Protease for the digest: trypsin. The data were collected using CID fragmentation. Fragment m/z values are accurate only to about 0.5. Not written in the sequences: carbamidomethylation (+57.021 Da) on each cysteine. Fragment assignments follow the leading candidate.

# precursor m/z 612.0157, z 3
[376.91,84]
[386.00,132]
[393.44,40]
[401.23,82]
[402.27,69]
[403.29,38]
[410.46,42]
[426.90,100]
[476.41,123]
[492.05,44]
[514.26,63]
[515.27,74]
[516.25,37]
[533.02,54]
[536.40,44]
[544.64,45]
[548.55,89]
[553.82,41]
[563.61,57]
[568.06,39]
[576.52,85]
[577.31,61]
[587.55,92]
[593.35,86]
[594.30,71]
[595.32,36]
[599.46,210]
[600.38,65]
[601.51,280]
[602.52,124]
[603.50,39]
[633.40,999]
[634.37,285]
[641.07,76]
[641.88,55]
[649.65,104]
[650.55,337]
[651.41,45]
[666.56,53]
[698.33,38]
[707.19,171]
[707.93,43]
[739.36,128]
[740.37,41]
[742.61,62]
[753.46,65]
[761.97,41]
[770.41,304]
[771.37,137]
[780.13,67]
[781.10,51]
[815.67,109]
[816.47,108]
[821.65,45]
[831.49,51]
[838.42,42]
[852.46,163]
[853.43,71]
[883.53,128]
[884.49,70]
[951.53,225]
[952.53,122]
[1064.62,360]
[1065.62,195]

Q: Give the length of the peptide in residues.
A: 16 amino acid residues.

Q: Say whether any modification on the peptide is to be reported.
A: Modifications to report: none.

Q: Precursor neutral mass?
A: Mass (neutral) 1833.025 Da, computed as (m/z − 1.00728) × 3.

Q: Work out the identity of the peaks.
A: 386.00 is y6^2, 426.90 is b8^2, 476.41 is b9^2, 536.40 is y4, 548.55 is y9^2, 593.35 is b6-17 or y15^3, 601.51 is b11^2, 633.40 is y5, 634.37 is y5 isotope, 739.36 is b7, 740.37 is b7 isotope, 770.41 is y6, 771.37 is y6 isotope, 780.13 is b14^2, 852.46 is b8, 853.43 is b8 isotope, 883.53 is y7, 884.49 is y7 isotope, 951.53 is b9, 952.53 is b9 isotope, 1064.62 is b10, 1065.62 is b10 isotope

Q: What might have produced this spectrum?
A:
1. GVRPAEELVLHPFLTR, 0.99

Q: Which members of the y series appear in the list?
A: y4, y5, y6, y7 and y9.

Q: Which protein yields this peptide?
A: Protein kinase domain-containing protein (CHLRE_03g204300v5, A0A2K3DZ53), residues 444 to 459.

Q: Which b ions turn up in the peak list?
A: b7, b8, b9, b10, b11 and b14.